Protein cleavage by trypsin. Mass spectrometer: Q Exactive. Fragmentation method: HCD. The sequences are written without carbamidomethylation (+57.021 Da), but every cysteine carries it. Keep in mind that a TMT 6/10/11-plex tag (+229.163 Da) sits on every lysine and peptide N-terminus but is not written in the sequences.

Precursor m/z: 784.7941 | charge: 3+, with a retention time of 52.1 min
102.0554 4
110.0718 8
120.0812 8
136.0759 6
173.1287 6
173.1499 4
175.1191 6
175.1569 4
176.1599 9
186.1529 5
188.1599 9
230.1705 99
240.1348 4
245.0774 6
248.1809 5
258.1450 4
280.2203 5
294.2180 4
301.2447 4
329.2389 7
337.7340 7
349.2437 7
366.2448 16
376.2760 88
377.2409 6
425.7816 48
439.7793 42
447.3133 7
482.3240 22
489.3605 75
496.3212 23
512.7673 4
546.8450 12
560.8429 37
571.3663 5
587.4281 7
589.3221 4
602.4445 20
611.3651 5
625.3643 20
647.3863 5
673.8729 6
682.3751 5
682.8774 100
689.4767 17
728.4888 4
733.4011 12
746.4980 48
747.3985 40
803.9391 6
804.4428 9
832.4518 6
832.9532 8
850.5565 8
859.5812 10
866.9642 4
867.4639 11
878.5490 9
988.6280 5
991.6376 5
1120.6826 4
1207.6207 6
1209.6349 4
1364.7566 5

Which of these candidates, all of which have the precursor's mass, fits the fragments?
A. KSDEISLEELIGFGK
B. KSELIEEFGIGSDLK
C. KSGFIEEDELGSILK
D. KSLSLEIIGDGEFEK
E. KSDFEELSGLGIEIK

KSGFIEEDELGSILK (C). Ion matches (b and y): 4 for A, 5 for B, 23 for C, 4 for D and 6 for E.

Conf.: almost certain
Fragment ions:
* 102.0554 = imm. E
* 120.0812 = imm. F
* 230.1705 = whole tag
* 240.1348 = LGS-H2O internal
* 245.0774 = ED internal
* 258.1450 = LGS internal
* 294.2180 = b1²⁺
* 337.7340 = b2²⁺
* 366.2448 = b3²⁺
* 376.2760 = y1
* 439.7793 = b4²⁺
* 489.3605 = y2
* 496.3212 = b5²⁺
* 560.8429 = b6²⁺
* 587.4281 = b1
* 589.3221 = y14³⁺
* 602.4445 = y3
* 625.3643 = b7²⁺
* 673.8729 = b8-H2O²⁺
* 682.8774 = b8²⁺
* 689.4767 = y4
* 728.4888 = y5-H2O
* 746.4980 = y5
* 747.3985 = b9²⁺
* 803.9391 = b10²⁺
* 804.4428 = b10²⁺ M+1
* 832.4518 = b11²⁺
* 832.9532 = b11²⁺ M+1
* 850.5565 = a4
* 859.5812 = y6
* 866.9642 = b12-H2O²⁺
* 878.5490 = b4
* 988.6280 = y7
* 991.6376 = b5
* 1120.6826 = b6
* 1364.7566 = b8